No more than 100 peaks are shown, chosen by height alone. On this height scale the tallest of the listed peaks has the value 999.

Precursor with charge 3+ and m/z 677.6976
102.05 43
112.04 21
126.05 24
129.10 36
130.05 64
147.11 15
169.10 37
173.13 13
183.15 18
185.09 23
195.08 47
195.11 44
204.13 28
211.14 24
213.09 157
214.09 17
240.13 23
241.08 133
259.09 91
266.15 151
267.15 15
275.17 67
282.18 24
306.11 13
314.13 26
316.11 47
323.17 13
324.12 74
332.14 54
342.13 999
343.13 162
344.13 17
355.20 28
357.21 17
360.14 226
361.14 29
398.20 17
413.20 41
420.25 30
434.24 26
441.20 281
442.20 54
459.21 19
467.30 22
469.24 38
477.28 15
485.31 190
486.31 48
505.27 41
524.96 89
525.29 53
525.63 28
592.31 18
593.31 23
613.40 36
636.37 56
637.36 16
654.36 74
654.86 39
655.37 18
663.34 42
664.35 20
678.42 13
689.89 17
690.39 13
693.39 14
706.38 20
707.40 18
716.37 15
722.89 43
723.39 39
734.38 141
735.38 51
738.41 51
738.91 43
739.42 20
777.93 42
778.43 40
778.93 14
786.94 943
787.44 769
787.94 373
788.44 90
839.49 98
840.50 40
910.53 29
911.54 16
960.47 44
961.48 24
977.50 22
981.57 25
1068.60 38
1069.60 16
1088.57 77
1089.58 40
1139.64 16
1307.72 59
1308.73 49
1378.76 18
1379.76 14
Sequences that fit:
1. (ac)-SETVPPAPAASAAPEKPLAGK, 99%
PTMs: acetylation on the N-terminus
Backbone bonds with an ion: 17 of 20
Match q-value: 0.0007
Source protein: Histone H1.1 (H1-1, Q02539)
Location: 2-22
Organism: Homo sapiens
Observed mass: 2030.071 Da
Order not fixed by the main ion series: P8-A9, P14-E15, P17-L18
Marked peaks: 147.11 [y1], 204.13 [y2], 275.17 [y3], 485.31 [y5], 613.40 [y6], 839.49 [y8], 420.25 [y8 2+], 910.53 [y9], 981.57 [y10], 1068.60 [y11], 1139.64 [y12], 1307.72 [y14], 654.36 [y14 2+], 1378.76 [y15], 689.89 [y15 2+], 738.41 [y16 2+], 786.94 [y17 2+], 130.05 [b1], 259.09 [b2], 360.14 [b3], 459.21 [b4], 129.10 [y1-H2O], 777.93 [y17-H2O 2+], 241.08 [b2-H2O], 342.13 [b3-H2O], 441.20 [b4-H2O], 102.05 [a1], 332.14 [a3], 169.10 [internal PA], 183.15 [internal PL-CO], 195.11 [internal PP], 211.14 [internal PL], 240.13 [internal APA], 266.15 [internal PPA], 282.18 [internal PLA], 355.20 [internal PEK], 398.20 [internal PAASA], 434.24 [internal PPAPA], 469.24 [internal PAASAA], 505.27 [internal PPAPAA], 636.37 [internal PEKPLA], 267.15 [internal PPA isotope], 343.13 [b3-H2O isotope], 344.13 [b3-H2O 2nd isotope], 361.14 [b3 isotope], 442.20 [b4-H2O isotope], 486.31 [y5 isotope], 654.86 [y14 2+ isotope], 655.37 [y14 2+ 2nd isotope], 690.39 [y15 2+ isotope], 738.91 [y16 2+ isotope], 739.42 [y16 2+ 2nd isotope], 778.43 [y17-H2O 2+ isotope], 778.93 [y17-H2O 2+ 2nd isotope], 787.44 [y17 2+ isotope], 787.94 [y17 2+ 2nd isotope], 788.44 [y17 2+ 3rd isotope], 840.50 [y8 isotope], 911.54 [y9 isotope], 1069.60 [y11 isotope], 1308.73 [y14 isotope], 1379.76 [y15 isotope]

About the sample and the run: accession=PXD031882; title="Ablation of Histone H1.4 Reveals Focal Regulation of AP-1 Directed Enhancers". Organism: Homo sapiens. Perchloric acid extraction of acid-soluble proteins, TCA precipitation, trypsin digestion; nanoUPLC BEH C18, 70 min gradient; top-10 DDA on Q Exactive Plus or Q-Tof; yeast ADH digest spike-in for quantitation. Experimental condition: material: cells; extract: acid-soluble proteins (perchloric acid); strain: UL3 (osteosarcoma); genotype: wild type (parental). Digestion: trypsin. Peptide fragmentation: HCD.